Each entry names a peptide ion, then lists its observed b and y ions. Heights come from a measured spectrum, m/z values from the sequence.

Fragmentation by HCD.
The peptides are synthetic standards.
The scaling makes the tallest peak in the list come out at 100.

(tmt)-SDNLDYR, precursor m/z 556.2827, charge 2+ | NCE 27
1) (175.119 | 5) [y1]
2) (338.182 | 100) [y2]
3) (432.229 | 9) [b2]
4) (546.272 | 2) [b3]
5) (659.356 | 2) [b4]
6) (680.336 | 5) [y5]
7) (774.383 | 73) [b5]
8) (937.446 | 2) [b6]

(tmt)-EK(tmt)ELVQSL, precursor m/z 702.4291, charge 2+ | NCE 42
1) (132.102 | 15) [y1]
2) (219.134 | 10) [y2]
3) (347.193 | 1) [y3]
4) (359.213 | 13) [b1]
5) (479.802 | 100) [b4²⁺]
6) (529.337 | 46) [b5²⁺]
7) (559.345 | 6) [y5]
8) (593.366 | 28) [b6²⁺]
9) (636.882 | 4) [b7²⁺]
10) (688.388 | 13) [y6]
11) (716.471 | 4) [b2]
12) (845.513 | 21) [b3]
13) (958.597 | 14) [b4]
14) (1057.666 | 6) [b5]

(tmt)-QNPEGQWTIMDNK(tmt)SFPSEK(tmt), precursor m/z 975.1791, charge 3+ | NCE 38
1) (120.081 | 5) [Imm-F]
2) (345.205 | 5) [y4²⁺]
3) (358.229 | 89) [b1]
4) (376.276 | 74) [y1]
5) (472.272 | 80) [b2]
6) (505.318 | 16) [y2]
7) (569.324 | 10) [b3]
8) (592.350 | 16) [y3]
9) (689.403 | 100) [y4]
10) (697.906 | 12) [y8²⁺]
11) (698.367 | 26) [b4]
12) (755.389 | 18) [b5]
13) (820.940 | 4) [y10²⁺]
14) (836.472 | 23) [y5]
15) (877.482 | 5) [y11²⁺]
16) (883.447 | 39) [b6]
17) (923.504 | 21) [y6]
18) (1069.526 | 11) [b7]
19) (1170.574 | 13) [b8]
20) (1283.658 | 4) [b9]
21) (1394.804 | 5) [y8]
22) (1529.726 | 5) [b11]

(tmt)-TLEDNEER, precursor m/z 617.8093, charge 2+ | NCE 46
1) (175.119 | 100) [y1]
2) (304.162 | 56) [y2]
3) (331.218 | 35) [b1]
4) (433.204 | 4) [y3]
5) (444.302 | 21) [b2]
6) (547.247 | 45) [y4]
7) (573.345 | 24) [b3]
8) (662.274 | 13) [y5]
9) (688.371 | 54) [b4]
10) (791.317 | 4) [y6]
11) (802.414 | 15) [b5]
12) (904.401 | 6) [y7]
13) (931.457 | 4) [b6]
14) (1060.500 | 5) [b7]